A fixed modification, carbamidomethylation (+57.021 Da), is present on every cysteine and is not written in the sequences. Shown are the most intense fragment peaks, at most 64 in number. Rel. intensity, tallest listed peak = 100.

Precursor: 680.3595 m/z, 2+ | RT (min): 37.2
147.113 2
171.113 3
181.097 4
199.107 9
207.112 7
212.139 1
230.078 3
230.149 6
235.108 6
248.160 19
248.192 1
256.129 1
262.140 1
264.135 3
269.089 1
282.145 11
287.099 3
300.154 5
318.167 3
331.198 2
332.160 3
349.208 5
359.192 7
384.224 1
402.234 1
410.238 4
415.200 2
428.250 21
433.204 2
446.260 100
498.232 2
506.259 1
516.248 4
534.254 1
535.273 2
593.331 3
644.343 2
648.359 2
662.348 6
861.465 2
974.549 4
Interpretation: DNGVLNVISSVDK - 90%
Modified residues: none | Formula: C57H98N16O22 | Calculated mass: 1358.7042 Da | Precursor mass error: +0.2 ppm | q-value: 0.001 | Neutral mass: 1358.704 Da | Residues whose order the peaks leave open: D1-N2, N6-V7, S9-V11
Assigned peaks:
147.113 2 y1
171.113 3 ?
181.097 4 ?
199.107 9 ?
207.112 7 ?
212.139 1 ?
230.078 3 b2
230.149 6 ?
235.108 6 ?
248.160 19 ?
248.192 1 ?
256.129 1 ?
262.140 1 y2
264.135 3 ?
269.089 1 b3-H2O
282.145 11 ?
287.099 3 b3
300.154 5 ?
318.167 3 ?
331.198 2 ?
332.160 3 ?
349.208 5 ?
359.192 7 ?
384.224 1 ?
402.234 1 ?
410.238 4 ?
415.200 2 ?
428.250 21 ?
433.204 2 ?
446.260 100 ?
498.232 2 ?
506.259 1 ?
516.248 4 ?
534.254 1 ?
535.273 2 y5
593.331 3 ?
644.343 2 ?
648.359 2 y6
662.348 6 ?
861.465 2 y8
974.549 4 y9

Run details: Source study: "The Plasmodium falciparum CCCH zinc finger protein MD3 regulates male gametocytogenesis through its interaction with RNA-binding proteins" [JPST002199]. Experimental condition: organism: Plasmodium falciparum. enzyme=trypsin. How were the ions fragmented? By HCD.